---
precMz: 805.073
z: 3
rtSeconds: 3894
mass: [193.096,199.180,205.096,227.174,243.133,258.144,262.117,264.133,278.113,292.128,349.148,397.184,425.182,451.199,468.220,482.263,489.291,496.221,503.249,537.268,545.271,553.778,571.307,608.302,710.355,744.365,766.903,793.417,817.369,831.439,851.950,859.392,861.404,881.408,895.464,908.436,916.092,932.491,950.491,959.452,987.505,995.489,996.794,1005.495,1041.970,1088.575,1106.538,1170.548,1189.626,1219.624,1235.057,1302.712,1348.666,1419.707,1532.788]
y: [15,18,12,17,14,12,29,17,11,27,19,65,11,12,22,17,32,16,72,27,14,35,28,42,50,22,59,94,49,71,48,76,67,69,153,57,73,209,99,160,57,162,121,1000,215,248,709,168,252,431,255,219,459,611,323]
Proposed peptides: {"FGGYAQSGLLAEITPDK[Carbamidomethyl]AFQDK": "highly likely, 90%"}
Modified residues: carbamidomethylation on K17 | Formula: C109H165N27O35 | Calculated mass: 2412.1961 Da | Intensity explained: 65% | Species: Escherichia coli | Precursor neutral mass: 2412.197 Da | Residues the ladder does not order: F1-G2, G8-L9, F19-K22
Explained peaks:
y4 537.268
y5 608.302
y6 793.417
y7 908.436
y8 1005.495
y8^2+ 503.249
y9 1106.538
y9^2+ 553.778
y10 1219.624
y11 1348.666
y12 1419.707
y12^2+ 710.355
y13 1532.788
y13^2+ 766.903
y15^2+ 851.950
y16^2+ 895.464
b2 205.096
b3 262.117
b4 425.182
b5 496.221
b9 881.408
y17-H2O^2+ 950.491
a4 397.184
a5 468.220
LL-CO internal 199.180
LL internal 227.174
EI internal 243.133
SGL internal 258.144
GGY internal 278.113
GYA internal 292.128
GGYA internal 349.148
PDK[Carbamidomethyl]AFQ internal 744.365

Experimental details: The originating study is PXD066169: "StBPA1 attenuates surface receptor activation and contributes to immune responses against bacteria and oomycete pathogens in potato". The sample material stems from Solanum tuberosum. The peptides come from proteins digested with trypsin. Source instrument: Q Exactive.